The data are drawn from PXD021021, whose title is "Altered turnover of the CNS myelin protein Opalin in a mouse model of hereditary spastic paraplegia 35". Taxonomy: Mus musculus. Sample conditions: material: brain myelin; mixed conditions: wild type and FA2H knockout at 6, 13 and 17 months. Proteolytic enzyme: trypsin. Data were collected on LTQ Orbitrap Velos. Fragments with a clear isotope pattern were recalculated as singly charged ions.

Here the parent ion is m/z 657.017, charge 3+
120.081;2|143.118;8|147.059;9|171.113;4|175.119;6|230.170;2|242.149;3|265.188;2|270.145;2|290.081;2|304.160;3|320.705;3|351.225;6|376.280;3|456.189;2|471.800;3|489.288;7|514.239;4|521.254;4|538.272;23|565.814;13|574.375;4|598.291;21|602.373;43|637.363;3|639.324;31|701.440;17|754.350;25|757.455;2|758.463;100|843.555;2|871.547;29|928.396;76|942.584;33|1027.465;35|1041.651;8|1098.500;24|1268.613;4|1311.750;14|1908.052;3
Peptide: (+229.16)-TTGLVGLAVC(+71.04)DTPHER - almost certain, 99%
Mods: a TMT 6/10/11-plex tag on the N-terminus and propionamide on C10; Share of listed intensity explained: 84%; Backbone bonds with an ion: 12 of 15; From protein: NADH dehydrogenase [ubiquinone] 1 alpha subcomplex subunit 5 (Ndufa5, Q9CPP6); Observed mass: 1968.029 Da
Labelled peaks: [(143.118, "internal-GL-CO"), (171.113, "internal-GL"), (175.119, "y1"), (230.170, "cleaved tag"), (242.149, "internal-GLA"), (290.081, "internal-C(+71.04)D"), (304.160, "y2"), (456.189, "y7-NH3(2+)"), (489.288, "b3"), (514.239, "y8(2+)"), (538.272, "y4"), (574.375, "a4"), (602.373, "b4"), (639.324, "y5"), (701.440, "b5"), (754.350, "y6"), (758.463, "b6"), (843.555, "a7"), (871.547, "b7"), (928.396, "y7"), (942.584, "b8"), (1027.465, "y8"), (1041.651, "b9"), (1098.500, "y9"), (1268.613, "y11")]